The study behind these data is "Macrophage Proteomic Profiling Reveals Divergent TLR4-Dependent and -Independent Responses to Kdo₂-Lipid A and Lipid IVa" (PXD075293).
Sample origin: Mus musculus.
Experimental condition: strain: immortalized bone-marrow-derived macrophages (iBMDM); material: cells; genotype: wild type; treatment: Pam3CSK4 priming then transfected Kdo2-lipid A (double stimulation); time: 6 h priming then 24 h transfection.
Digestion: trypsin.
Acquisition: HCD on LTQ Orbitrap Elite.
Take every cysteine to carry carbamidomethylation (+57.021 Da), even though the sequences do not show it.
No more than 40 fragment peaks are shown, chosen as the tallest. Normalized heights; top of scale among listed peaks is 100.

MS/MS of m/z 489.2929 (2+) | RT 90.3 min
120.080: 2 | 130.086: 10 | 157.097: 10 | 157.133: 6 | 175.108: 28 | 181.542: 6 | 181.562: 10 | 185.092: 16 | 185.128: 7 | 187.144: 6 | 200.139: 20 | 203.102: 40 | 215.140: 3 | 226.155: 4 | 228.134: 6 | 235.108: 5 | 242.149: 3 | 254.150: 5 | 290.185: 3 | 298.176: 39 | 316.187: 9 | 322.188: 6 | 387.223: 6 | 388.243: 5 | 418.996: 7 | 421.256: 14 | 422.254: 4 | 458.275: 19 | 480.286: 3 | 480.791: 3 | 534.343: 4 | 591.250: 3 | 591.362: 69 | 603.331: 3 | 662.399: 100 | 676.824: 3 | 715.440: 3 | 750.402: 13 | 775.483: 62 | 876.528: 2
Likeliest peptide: TTIAGLVFR (confident)
Mods: none | Calculated mass: 976.5706 Da | Bond coverage: 7 of 8 | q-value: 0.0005 | Protein: Proteasome subunit beta type-10 (Psmb10, O35955) | Residues: 40-48 | Taxon: Mus musculus | Precursor neutral mass: 976.571 Da | Termini: one end was not made by the enzyme | Order taken from the database: F8-R9
Interpreted peaks:
120.080: 2 "immonium F" | 130.086: 10 "unknown" | 157.097: 10 "unknown" | 157.133: 6 "int(IA-CO)" | 175.108: 28 "a2" | 181.542: 6 "unknown" | 181.562: 10 "unknown" | 185.092: 16 "b2-H2O" | 185.128: 7 "int(IA)" | 187.144: 6 "int(TI-CO)" | 200.139: 20 "unknown" | 203.102: 40 "b2" | 215.140: 3 "int(TI)" | 226.155: 4 "unknown" | 228.134: 6 "unknown" | 235.108: 5 "unknown" | 242.149: 3 "int(IAG)" | 254.150: 5 "unknown" | 290.185: 3 "unknown" | 298.176: 39 "b3-H2O" | 316.187: 9 "b3" | 322.188: 6 "y2" | 387.223: 6 "b4" | 388.243: 5 "y7 2+" | 418.996: 7 "unknown" | 421.256: 14 "y3" | 422.254: 4 "unknown" | 458.275: 19 "unknown" | 480.286: 3 "parent-H2O 2+" | 480.791: 3 "parent-H2O 2+ M+1" | 534.343: 4 "y4" | 591.250: 3 "unknown" | 591.362: 69 "y5" | 603.331: 3 "unknown" | 662.399: 100 "y6" | 676.824: 3 "unknown" | 715.440: 3 "unknown" | 750.402: 13 "unknown" | 775.483: 62 "y7" | 876.528: 2 "y8"